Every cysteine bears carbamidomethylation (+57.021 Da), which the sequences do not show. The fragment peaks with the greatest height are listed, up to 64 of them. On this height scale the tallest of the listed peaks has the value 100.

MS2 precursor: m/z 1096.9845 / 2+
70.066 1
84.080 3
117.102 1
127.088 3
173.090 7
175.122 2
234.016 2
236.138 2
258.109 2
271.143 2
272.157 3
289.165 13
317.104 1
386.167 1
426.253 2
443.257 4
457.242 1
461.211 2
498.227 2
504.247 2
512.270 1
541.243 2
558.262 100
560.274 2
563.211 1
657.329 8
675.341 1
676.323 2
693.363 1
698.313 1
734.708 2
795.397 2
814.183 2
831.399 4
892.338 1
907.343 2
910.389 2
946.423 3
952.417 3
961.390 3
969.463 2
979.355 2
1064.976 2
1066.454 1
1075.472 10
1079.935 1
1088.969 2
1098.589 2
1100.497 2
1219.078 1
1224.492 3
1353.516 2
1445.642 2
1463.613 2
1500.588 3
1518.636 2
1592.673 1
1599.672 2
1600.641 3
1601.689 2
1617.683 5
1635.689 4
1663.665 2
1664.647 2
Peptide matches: {"TAVK[+43.0058]SYFEMM[+15.9949]DSSVPGDNR": "70%", "TAVK[+43.0058]SYFEM[+15.9949]MDSSVPGDNR": "15%"}
Protein match: PHA granule-associated protein PhaP (phaP, I3R9Z2)
Location: 60-78
Measured neutral mass: 2191.954 Da
Ion assignments, taking the likeliest candidate: 175.12 -> y1, 289.17 -> y2, 461.21 -> y4, 558.26 -> y5, 657.33 -> y6, 831.40 -> y8, 946.42 -> y9, 1224.49 -> y11, 1353.52 -> y12, 1500.59 -> y13, 1663.67 -> y14, 961.39 -> y16 2+, 173.09 -> b2, 272.16 -> b3, 443.26 -> b4, 693.36 -> b6, 969.46 -> b8, 1100.50 -> b9, 1635.69 -> b14, 541.24 -> y5-NH3, 1599.67 -> y14-CH4SO, 952.42 -> y16-H2O 2+, 675.34 -> b6-H2O, 676.32 -> b6-NH3, 1518.64 -> b13-H2O, 1617.68 -> b14-H2O, 1064.98 -> precursor-CH4SO 2+, 70.07 -> imm P

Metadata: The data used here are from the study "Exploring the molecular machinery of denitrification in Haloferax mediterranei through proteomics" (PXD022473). Sample organism: Haloferax mediterranei ATCC 33500. Sample details: strain: R-4 (ATCC 33500); material: membrane fraction (detergent micelles); genotype: wild type; treatment: anaerobic with 50 mM nitrate (denitrifying); time: 6 days anaerobic incubation; medium: 20% salt water with 0.5% yeast extract; extract: Triton X-100 solubilised membrane proteins; method: reversed-phase peptide LC, positive ESI QTOF, Auto MS/MS. Proteolytic enzyme: trypsin. Which fragmentation method? CID.